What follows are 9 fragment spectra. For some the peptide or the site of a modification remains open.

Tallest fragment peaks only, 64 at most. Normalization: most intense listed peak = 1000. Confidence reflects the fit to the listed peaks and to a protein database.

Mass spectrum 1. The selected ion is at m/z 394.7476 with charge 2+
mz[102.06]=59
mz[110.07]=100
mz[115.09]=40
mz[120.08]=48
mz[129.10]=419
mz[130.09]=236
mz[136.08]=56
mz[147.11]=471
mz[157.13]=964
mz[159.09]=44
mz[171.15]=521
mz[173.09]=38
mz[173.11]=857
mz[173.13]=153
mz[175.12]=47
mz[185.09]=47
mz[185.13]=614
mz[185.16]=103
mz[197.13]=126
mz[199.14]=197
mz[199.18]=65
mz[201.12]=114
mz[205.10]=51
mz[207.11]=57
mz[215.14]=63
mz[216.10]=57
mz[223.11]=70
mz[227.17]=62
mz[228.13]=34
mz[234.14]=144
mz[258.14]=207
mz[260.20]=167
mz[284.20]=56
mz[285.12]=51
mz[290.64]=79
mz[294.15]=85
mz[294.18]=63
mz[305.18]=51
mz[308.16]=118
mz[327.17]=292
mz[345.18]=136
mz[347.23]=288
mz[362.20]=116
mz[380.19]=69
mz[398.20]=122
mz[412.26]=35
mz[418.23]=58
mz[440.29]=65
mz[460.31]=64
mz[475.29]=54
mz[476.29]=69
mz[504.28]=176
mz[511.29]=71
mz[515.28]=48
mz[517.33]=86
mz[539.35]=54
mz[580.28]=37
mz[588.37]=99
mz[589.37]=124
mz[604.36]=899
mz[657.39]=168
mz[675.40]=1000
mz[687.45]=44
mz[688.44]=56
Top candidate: IASGLSIK (confident)
Formula: C35H65N9O11
Bond coverage: 7 of 7
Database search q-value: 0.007
Source protein: Titin isoform X1 (ttn.1, A0AC58GHJ4)
Order not fixed by the main ion series: none
Identified fragments: y1 147.11, y2 260.20, y3 347.23, y4 460.31, y5 517.33, y6 604.36, y7 675.40, b2 185.13, y1-H2O 129.10, y1-NH3 130.09, y7-H2O 657.39, b6-H2O 511.29, a2 157.13, internal LS-CO 173.13, internal LS 201.12, internal ASG 216.10, internal SGL 258.14, internal SGLS 345.18

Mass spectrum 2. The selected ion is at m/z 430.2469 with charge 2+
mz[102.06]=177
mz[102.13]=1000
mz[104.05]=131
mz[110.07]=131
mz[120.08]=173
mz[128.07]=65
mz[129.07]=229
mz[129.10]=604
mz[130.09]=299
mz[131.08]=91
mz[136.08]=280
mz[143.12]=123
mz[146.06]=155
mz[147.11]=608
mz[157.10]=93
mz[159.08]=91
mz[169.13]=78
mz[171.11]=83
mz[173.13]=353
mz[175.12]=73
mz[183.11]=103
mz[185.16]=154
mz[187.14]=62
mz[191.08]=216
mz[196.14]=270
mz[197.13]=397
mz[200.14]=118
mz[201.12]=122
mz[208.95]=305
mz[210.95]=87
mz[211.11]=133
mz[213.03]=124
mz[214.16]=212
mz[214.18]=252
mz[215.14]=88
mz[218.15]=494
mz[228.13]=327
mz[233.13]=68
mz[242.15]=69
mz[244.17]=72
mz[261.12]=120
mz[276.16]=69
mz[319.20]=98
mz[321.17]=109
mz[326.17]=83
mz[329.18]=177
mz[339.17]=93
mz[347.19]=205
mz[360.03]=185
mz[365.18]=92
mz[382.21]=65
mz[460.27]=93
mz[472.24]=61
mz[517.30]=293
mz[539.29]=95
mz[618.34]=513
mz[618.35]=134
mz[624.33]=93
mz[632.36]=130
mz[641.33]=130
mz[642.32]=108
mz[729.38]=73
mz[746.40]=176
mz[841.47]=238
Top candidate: QITGIEAK (confident)
Formula: C37H66N10O13
Bond coverage: 6 of 7
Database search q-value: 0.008
Source protein: Paralemmin 1b isoform X1 (palm1b, A0AC58GIN9)
Order not fixed by the main ion series: Q1-I2
Identified fragments: y1 147.11, y2 218.15, y3 347.19, y4 460.27, y5 517.30, y6 618.35, b2 242.15, y1-H2O 129.10, y1-NH3 130.09, y2-H2O 200.14, y2-NH3 201.12, y3-H2O 329.18, b3-NH3 326.17, b4-H2O 382.21, b6-H2O 624.33, a2 214.16, imm(E) 102.06

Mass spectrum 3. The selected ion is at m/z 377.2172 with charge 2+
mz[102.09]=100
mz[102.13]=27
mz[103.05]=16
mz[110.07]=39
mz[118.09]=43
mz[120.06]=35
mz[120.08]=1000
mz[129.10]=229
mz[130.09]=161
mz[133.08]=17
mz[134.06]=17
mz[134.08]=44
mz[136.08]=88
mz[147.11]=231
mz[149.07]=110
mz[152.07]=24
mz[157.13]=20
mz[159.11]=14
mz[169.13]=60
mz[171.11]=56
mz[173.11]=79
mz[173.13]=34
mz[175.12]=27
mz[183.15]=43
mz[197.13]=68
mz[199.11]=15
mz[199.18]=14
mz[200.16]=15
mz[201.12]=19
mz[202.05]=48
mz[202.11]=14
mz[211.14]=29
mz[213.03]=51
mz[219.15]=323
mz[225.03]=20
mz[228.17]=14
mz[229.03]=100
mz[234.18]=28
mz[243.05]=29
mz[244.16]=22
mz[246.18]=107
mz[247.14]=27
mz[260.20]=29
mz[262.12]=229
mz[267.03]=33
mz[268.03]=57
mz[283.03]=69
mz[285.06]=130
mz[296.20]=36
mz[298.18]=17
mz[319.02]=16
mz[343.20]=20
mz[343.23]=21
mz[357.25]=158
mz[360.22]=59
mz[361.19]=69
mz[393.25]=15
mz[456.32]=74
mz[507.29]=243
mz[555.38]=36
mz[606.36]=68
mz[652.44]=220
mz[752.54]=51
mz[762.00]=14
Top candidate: unassigned

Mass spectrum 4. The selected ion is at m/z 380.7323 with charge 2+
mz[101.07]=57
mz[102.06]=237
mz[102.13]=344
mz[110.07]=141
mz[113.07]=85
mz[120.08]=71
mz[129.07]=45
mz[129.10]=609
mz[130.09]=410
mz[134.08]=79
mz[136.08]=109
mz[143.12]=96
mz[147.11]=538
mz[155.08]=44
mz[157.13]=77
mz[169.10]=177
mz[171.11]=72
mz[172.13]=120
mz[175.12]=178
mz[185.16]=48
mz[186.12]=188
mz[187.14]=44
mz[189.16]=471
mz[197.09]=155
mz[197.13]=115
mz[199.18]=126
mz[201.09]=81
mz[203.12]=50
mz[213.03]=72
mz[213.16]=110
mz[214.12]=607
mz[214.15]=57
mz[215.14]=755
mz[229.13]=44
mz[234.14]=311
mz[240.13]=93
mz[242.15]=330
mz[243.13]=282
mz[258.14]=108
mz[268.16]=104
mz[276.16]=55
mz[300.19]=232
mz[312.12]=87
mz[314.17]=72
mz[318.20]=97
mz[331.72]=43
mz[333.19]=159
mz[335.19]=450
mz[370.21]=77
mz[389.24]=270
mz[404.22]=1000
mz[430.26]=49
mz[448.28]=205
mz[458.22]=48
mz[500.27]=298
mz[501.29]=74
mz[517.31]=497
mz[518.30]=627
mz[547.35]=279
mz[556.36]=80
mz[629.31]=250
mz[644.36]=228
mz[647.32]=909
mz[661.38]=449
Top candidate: VNVLTSK (probable)
Formula: C33H61N9O11
Bond coverage: 6 of 6
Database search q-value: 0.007
Source protein: Titin isoform X1 (ttn.2, A0AC58GHF7)
Order not fixed by the main ion series: none
Identified fragments: y1 147.11, y2 234.14, y3 335.19, y4 448.28, y5 547.35, y6 661.38, b2 214.12, y1-H2O 129.10, y1-NH3 130.09, y6-NH3 644.36, b2-NH3 197.09, a2 186.12

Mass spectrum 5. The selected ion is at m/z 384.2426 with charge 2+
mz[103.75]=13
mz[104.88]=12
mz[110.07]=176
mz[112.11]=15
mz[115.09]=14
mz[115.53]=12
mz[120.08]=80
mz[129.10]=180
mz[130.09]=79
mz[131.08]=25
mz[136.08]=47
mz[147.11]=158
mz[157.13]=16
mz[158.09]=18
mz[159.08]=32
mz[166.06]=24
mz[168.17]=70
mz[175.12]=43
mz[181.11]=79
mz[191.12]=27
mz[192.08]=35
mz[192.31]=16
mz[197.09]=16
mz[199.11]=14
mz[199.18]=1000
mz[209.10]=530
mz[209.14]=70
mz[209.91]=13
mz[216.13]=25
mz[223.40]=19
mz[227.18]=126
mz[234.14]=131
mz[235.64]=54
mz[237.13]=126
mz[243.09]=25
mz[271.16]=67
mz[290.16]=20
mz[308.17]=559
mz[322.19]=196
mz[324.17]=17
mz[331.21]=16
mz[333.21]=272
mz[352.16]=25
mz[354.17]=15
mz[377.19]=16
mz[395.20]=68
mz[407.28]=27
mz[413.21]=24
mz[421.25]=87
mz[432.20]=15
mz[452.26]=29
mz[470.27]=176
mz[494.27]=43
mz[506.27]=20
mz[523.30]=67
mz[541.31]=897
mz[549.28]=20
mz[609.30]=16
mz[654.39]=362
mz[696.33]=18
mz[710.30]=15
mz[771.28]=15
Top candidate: LIAHVSK (probable)
Formula: C35H62N10O9
Bond coverage: 6 of 6
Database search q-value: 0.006
Source protein: L-lactate dehydrogenase A chain (ldha, Q9PVK5)
Order not fixed by the main ion series: none
Identified fragments: y1 147.11, y2 234.14, y3 333.21, y4 470.27, y4++ 235.64, y5 541.31, y5++ 271.16, y6 654.39, b2 227.18, y1-H2O 129.10, y1-NH3 130.09, y2-H2O 216.13, y4-H2O 452.26, y5-H2O 523.30, a2 199.18, internal AH-CO 181.11, internal AH 209.10, internal HV-CO 209.14, internal HV 237.13, internal AHV 308.17, internal IAH 322.19, internal HVS 324.17, internal AHVS 395.20, internal IAHV 421.25, imm(H) 110.07

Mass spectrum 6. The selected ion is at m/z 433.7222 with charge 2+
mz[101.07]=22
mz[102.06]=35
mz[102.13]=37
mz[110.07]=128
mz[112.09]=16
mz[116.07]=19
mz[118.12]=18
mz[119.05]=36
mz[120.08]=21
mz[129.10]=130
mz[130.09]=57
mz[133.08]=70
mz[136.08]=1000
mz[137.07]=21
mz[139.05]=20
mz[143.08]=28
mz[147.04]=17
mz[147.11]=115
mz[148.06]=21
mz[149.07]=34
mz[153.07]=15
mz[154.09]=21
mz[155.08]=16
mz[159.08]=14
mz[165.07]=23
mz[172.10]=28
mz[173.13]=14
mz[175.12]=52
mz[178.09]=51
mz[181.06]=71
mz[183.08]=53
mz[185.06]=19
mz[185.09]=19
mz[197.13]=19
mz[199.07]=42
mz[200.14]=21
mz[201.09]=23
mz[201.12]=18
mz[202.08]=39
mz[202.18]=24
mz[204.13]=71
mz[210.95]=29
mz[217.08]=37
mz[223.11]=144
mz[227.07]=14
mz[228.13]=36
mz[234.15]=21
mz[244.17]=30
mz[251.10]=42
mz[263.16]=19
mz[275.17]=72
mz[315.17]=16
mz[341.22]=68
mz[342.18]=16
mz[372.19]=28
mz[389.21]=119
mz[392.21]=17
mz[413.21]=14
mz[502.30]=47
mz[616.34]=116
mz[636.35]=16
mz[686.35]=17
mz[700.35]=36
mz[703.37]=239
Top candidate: YSNINAGK (confident)
Formula: C37H59N11O13
Bond coverage: 7 of 7
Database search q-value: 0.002
Source protein: T-complex protein 1 subunit delta (cct4, Q6PH46)
Order not fixed by the main ion series: none
Identified fragments: y1 147.11, y2 204.13, y3 275.17, y4 389.21, y5 502.30, y6 616.34, y7 703.37, b2 251.10, y1-H2O 129.10, y1-NH3 130.09, y4-NH3 372.19, y7-NH3 686.35, a2 223.11, internal NI-CO 200.14, internal SN 202.08, internal NI 228.13, internal SNI 315.17, internal NIN 342.18, internal NINA 413.21, imm(Y) 136.08

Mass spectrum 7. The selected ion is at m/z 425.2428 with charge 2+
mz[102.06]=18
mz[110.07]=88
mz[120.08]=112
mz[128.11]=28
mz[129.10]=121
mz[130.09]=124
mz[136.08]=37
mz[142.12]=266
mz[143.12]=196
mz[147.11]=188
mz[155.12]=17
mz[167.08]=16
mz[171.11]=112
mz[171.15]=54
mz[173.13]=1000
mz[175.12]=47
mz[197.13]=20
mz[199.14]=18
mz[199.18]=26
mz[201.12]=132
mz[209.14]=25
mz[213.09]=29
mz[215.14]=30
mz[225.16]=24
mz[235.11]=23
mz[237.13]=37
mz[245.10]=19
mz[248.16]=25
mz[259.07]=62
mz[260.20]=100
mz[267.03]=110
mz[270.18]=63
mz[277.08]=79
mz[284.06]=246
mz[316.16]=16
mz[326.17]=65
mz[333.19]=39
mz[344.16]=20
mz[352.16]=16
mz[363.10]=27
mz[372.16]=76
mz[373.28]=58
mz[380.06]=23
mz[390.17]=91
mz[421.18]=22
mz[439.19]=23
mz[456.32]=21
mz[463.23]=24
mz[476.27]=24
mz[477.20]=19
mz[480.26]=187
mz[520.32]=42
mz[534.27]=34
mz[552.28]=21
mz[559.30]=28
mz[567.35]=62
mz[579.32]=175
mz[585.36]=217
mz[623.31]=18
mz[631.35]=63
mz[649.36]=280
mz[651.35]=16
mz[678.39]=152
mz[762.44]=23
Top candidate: SLEM(ox)LIK (probable)
Formula: C37H68N8O12S
Bond coverage: 6 of 6
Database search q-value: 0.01
Source protein: Chondroitin sulfate proteoglycan 4 isoform X1 (cspg4, A0AC58IX25)
Order not fixed by the main ion series: none
Identified fragments: y1 147.11, y2 260.20, y3 373.28, y4 520.32, y5 649.36, y6 762.44, b2 201.12, b4 477.20, y1-H2O 129.10, y1-NH3 130.09, y4-CH4SO 456.32, y5-CH4SO 585.36, y5-H2O 631.35, a2 173.13, internal LEM(ox)-H2O 372.16, internal LEM(ox) 390.17, imm(E) 102.06

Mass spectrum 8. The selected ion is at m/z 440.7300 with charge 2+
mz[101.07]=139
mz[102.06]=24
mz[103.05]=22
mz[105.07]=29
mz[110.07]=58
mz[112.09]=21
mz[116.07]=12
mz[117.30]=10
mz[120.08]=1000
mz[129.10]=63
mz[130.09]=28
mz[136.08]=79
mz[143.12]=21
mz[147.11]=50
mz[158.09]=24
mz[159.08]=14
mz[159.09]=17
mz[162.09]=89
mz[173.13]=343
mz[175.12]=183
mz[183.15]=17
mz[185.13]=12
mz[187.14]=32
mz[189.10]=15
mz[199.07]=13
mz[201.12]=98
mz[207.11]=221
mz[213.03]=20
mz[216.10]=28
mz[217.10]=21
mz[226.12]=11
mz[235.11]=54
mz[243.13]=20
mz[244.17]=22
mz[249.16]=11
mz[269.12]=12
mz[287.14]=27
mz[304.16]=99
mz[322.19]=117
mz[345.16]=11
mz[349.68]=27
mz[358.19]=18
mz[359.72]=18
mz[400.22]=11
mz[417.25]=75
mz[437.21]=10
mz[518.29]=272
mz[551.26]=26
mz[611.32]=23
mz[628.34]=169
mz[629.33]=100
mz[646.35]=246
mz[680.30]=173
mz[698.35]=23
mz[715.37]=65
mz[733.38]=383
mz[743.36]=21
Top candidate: FSQTLER (probable)
Formula: C38H61N11O13
Bond coverage: 6 of 6
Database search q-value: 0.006
Source protein: Isocitrate dehydrogenase [NADP] (idh2, Q7ZUP6)
Order not fixed by the main ion series: none
Identified fragments: y1 175.12, y2 304.16, y3 417.25, y4 518.29, y5 646.35, y6 733.38, b2 235.11, y1-NH3 158.09, y2-NH3 287.14, y3-NH3 400.22, y5-H2O 628.34, y5-NH3 629.33, y6-H2O 715.37, y6-H2O++ 358.19, b2-H2O 217.10, b3-H2O 345.16, a2 207.11, internal SQ 216.10, internal LE 243.13, imm(Q) 101.07, imm(E) 102.06, imm(R-NH3) 112.09, imm(F) 120.08

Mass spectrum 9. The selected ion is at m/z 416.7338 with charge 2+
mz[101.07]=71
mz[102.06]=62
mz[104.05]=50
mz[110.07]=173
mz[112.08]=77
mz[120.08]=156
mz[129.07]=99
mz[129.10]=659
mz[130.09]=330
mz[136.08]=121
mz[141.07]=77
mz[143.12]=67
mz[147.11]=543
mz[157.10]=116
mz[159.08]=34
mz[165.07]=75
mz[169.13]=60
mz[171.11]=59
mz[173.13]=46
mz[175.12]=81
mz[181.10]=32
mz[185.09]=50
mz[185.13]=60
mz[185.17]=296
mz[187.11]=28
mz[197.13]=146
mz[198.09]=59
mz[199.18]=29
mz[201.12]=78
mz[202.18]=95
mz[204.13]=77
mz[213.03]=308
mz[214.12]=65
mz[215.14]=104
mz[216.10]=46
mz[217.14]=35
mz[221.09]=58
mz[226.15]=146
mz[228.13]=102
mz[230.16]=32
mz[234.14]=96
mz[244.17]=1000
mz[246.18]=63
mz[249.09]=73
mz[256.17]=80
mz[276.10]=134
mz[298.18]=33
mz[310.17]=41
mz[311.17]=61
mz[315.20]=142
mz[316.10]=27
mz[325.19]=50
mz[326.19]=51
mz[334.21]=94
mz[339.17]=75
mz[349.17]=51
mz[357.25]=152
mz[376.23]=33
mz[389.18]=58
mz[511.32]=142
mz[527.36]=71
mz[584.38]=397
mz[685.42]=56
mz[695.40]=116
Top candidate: M(ox)TGGLLPK (probable)
Formula: C36H65N9O11S
Bond coverage: 6 of 7
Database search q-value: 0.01
Order not fixed by the main ion series: G4-L5
Identified fragments: y1 147.11, y2 244.17, y3 357.25, y5 527.36, y6 584.38, y7 685.42, b2 249.09, y1-H2O 129.10, y1-NH3 130.09, y2-H2O 226.15, y7-H2O++ 334.21, b2-CH4SO 185.09, a2 221.09, internal TGG-H2O 198.09, internal TGG 216.10, internal GGL 228.13, imm(M) 104.05

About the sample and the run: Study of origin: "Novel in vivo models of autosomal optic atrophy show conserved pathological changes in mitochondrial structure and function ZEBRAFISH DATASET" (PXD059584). Sample source (organism): Danio rerio. Recorded for this sample: material: larval heads. The digesting enzyme was trypsin. The instrument in this experiment was Q Exactive. Processing: isotope clusters collapsed and converted to charge 1; other peaks left as measured.